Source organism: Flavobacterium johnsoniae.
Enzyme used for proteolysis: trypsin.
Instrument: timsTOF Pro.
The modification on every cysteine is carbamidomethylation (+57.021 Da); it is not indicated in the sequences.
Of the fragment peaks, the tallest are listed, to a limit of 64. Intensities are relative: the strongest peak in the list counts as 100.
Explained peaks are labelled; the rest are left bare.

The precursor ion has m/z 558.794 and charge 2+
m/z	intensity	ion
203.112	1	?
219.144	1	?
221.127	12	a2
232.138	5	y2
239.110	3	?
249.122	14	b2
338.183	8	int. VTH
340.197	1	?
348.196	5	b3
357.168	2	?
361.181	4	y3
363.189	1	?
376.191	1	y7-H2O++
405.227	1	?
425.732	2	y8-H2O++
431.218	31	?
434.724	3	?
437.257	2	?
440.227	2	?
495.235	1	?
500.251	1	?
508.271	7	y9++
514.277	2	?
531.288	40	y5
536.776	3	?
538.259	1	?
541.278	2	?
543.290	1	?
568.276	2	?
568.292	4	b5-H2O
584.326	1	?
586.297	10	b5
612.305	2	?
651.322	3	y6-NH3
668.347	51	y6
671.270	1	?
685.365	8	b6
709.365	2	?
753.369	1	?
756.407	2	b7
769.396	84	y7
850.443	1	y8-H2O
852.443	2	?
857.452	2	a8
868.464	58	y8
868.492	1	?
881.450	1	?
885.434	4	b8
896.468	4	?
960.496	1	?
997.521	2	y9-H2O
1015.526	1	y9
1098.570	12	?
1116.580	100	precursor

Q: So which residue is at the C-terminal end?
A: Arginine, symbol R.

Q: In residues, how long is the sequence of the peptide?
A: Residues: 10.

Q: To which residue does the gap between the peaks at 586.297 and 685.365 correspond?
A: Subtraction gives 99.068, which matches the residue mass of valine (V) (99.068).

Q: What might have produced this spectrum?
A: TFVTHVAEGR - high, 99%

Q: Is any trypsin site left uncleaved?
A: No missed cleavages.